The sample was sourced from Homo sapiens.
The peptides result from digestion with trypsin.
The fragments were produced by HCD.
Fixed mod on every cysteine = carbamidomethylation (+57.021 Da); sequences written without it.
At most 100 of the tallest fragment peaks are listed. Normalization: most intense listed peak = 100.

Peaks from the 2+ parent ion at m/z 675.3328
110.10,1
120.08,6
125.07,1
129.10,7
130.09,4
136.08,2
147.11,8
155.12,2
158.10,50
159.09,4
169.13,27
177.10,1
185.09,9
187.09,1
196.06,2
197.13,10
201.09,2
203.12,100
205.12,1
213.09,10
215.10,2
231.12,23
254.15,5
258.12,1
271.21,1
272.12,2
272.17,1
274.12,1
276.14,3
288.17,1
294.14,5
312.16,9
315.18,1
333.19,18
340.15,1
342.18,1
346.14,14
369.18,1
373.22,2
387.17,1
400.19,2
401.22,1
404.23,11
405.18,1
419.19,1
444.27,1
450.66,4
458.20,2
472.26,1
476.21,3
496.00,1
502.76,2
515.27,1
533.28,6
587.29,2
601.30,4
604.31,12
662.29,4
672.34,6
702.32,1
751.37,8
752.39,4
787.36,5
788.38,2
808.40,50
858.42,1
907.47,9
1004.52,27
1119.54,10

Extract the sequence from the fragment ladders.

Precursor m/z 675.3328 at 2+ works out to 1348.651 Da neutral mass.

y series | from C-terminus | start H2O + H+ (19.018):
y1 147.11: +128.09 = K
y2 333.19: +186.08 = W
y3 404.23: +71.04 = A
y4 533.28: +129.05 = E
y5 604.31: +71.03 = A
y6 751.37: +147.06 = F
y7 808.40: +57.03 = G
y8 907.47: +99.07 = V
y9 1004.52: +97.05 = P
y10 1119.54: +115.02 = D
From the final y ion to the whole peptide (MH+): 230.12 = a gap that may be M + V (this step gives no order)

b-ion series, N-terminus onward, starting at 1.007 (a proton):
b2 231.12: +230.11 = a gap that may be M + V (this step gives no order)
b3 346.14: +115.02 = D

Combined: [230.11 Da]DPVGFAEAWK. These steps give only the mass of each gap.

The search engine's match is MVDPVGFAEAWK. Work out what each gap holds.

230.11 Da is MV, whose residues add up to 230.109.
Peptide mass: 1348.649 Da (calculated).

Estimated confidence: 99%
Fragment assignments: 120.08 -> immonium F, 129.10 -> y1-H2O, 130.09 -> y1-NH3, 147.11 -> y1, 159.09 -> immonium W, 169.13 -> int. PV-CO, 185.09 -> int. DP-CO, 197.13 -> int. PV, 201.09 -> int. AE, 203.12 -> a2, 213.09 -> int. DP, 215.10 -> int. VD, 231.12 -> b2, 254.15 -> int. PVG, 258.12 -> int. AW, 272.12 -> int. AEA, 276.14 -> int. GFA, 312.16 -> int. VDP, 315.18 -> y2-H2O, 333.19 -> y2, 346.14 -> b3, 369.18 -> int. DPVG, 387.17 -> int. EAW, 401.22 -> int. PVGF, 404.23 -> y3, 405.18 -> int. GFAE, 419.19 -> int. FAEA, 458.20 -> int. AEAW, 472.26 -> int. PVGFA, 502.76 -> y9^2, 515.27 -> y4-H2O, 533.28 -> y4, 587.29 -> y5-NH3, 601.30 -> y11-NH3^2, 604.31 -> y5, 751.37 -> y6, 808.40 -> y7, 907.47 -> y8, 1004.52 -> y9, 1119.54 -> y10